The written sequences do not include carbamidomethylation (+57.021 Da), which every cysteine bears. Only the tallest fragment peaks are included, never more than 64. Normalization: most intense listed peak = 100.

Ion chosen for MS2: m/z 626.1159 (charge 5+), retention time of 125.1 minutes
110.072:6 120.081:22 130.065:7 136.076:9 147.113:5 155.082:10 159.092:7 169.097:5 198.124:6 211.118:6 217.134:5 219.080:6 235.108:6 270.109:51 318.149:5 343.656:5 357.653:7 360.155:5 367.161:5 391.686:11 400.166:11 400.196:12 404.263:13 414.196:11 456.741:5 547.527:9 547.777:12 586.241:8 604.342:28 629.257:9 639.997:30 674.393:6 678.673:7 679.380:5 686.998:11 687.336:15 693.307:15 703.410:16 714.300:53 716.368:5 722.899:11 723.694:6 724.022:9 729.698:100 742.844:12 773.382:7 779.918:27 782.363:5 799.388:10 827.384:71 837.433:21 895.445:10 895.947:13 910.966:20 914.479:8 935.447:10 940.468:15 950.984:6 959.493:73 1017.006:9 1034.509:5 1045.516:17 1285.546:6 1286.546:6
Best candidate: FDHWQILPGDPFDNSSRPSQVVAETRK
Match confidence: near certain, 99%
Modifications: none; Calculated mass: 3125.5319 Da; Precursor mass error: +3.6 ppm; Explained intensity: 74%; Backbone bonds with an ion: 17 of 26; Protein's organism: Homo sapiens; Measured neutral mass: 3125.543 Da
Identified fragments:
110.072 6 imm. H
120.081 22 imm. F
130.065 7 unknown
136.076 9 unknown
147.113 5 y1
155.082 10 internal-PG
159.092 7 imm. W
169.097 5 unknown
198.124 6 unknown
211.118 6 unknown
217.134 5 unknown
219.080 6 unknown
235.108 6 a2
270.109 51 internal-PGD
318.149 5 unknown
343.656 5 unknown
357.653 7 b5 2+
360.155 5 internal-DPF
367.161 5 internal-PGDP
391.686 11 unknown
400.166 11 b3
400.196 12 unknown
404.263 13 y3
414.196 11 b6 2+
456.741 5 unknown
547.527 9 unknown
547.777 12 b9 2+
586.241 8 b4
604.342 28 y5
629.257 9 internal-PGDPFD
639.997 30 y17 3+
674.393 6 unknown
678.673 7 unknown
679.380 5 y12 2+
686.998 11 unknown
687.336 15 unknown
693.307 15 unknown
703.410 16 y6
714.300 53 b5
716.368 5 unknown
722.899 11 y13 2+
723.694 6 unknown
724.022 9 unknown
729.698 100 y20 3+
742.844 12 unknown
773.382 7 unknown
779.918 27 y14 2+
782.363 5 unknown
799.388 10 a6
827.384 71 b6
837.433 21 y15 2+
895.445 10 unknown
895.947 13 unknown
910.966 20 y16 2+
914.479 8 unknown
935.447 10 unknown
940.468 15 b7
950.984 6 y17-NH3 2+
959.493 73 y17 2+
1017.006 9 y18 2+
1034.509 5 unknown
1045.516 17 y19 2+
1285.546 6 unknown
1286.546 6 unknown

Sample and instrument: Organism of origin: Homo sapiens. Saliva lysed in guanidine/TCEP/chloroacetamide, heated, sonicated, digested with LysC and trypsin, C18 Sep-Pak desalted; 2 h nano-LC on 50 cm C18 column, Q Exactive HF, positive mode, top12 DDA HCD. Sample conditions: material: stimulated saliva; extract: LysC and trypsin digest; method: nano-LC C18 reversed phase, Q Exactive HF, top12 DDA HCD. Fragmentation was done with HCD.